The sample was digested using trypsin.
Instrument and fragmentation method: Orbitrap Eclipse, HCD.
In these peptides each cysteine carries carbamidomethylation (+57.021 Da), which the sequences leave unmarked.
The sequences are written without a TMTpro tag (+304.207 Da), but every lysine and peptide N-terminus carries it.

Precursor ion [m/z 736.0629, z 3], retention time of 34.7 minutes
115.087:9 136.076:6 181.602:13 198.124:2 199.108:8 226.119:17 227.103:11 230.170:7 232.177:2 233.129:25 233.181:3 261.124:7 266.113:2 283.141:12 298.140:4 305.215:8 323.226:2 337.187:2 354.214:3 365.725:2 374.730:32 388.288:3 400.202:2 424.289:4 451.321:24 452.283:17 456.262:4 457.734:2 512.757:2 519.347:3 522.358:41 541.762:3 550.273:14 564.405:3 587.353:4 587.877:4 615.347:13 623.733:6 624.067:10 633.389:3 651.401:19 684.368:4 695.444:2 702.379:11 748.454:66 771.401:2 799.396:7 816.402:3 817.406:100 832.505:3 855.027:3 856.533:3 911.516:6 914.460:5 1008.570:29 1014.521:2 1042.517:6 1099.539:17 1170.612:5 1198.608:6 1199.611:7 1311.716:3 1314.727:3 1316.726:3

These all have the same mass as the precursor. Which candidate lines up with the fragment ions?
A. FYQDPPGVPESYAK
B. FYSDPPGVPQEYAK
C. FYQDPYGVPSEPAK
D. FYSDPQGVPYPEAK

The peptide is FYSDPQGVPYPEAK (D).

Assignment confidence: 99%
Peaks accounted for: 451.321 (y1) | 522.358 (y2) | 651.401 (y3) | 748.454 (y4) | 374.730 (y4^2) | 911.516 (y5) | 456.262 (y5^2) | 1008.570 (y6) | 452.283 (b1) | 615.347 (b2) | 702.379 (b3) | 817.406 (b4) | 914.460 (b5) | 1042.517 (b6) | 1099.539 (b7) | 1198.608 (b8) | 633.389 (y3-H2O) | 365.725 (y4-H2O^2) | 684.368 (b3-H2O) | 799.396 (b4-H2O) | 424.289 (a1) | 587.353 (a2) | 1014.521 (a6) | 1170.612 (a8) | 198.124 (int PQ-CO) | 199.108 (int PE-CO) | 226.119 (int PQ) | 227.103 (int PE) | 233.129 (int PY-CO) | 261.124 (int PY) | 283.141 (int PQG) | 298.140 (int PEA) | 136.076 (Y immonium) | 305.215 (whole tag) | 1199.611 (b8 isotope)